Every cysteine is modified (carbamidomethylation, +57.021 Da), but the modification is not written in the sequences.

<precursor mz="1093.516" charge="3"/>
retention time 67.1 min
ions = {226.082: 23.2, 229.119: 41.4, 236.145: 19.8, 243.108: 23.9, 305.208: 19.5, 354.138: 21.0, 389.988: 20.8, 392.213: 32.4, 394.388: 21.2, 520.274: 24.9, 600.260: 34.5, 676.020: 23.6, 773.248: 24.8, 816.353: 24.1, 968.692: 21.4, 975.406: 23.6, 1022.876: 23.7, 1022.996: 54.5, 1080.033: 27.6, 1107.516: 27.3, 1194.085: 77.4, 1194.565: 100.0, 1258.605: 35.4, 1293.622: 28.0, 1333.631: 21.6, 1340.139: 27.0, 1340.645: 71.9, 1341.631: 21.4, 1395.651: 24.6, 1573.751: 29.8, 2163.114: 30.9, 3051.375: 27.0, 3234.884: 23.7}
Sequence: DIENQYETQITQIEHE[Methyl]VSSSGQEVQSSAK
Probability correct: 0.30
Other candidates: DIENQYETQITQIE[Methyl]HEVSSSGQEVQSSAK (prob. 0.10)
Localization is not certain.
Observed mass: 3277.526 Da
Fragment annotation for the first candidate: 229.119 (b2) | 243.108 (NQ internal) | 392.213 (y4) | 520.274 (y5) | 600.260 (b5) | 975.406 (b8-H2O) | 1022.996 (y19++) | 1107.516 (y11) | 1194.085 (y22++) | 1194.565 (y12) | 1258.605 (y23++) | 1293.622 (y13) | 1340.139 (y24++) | 1340.645 (y24++ isotope) | 1395.651 (y25-NH3++) | 1573.751 (y15)

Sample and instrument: Material from Homo sapiens was analysed. The sample was digested using trypsin. Run on Q Exactive HF, fragmented with HCD.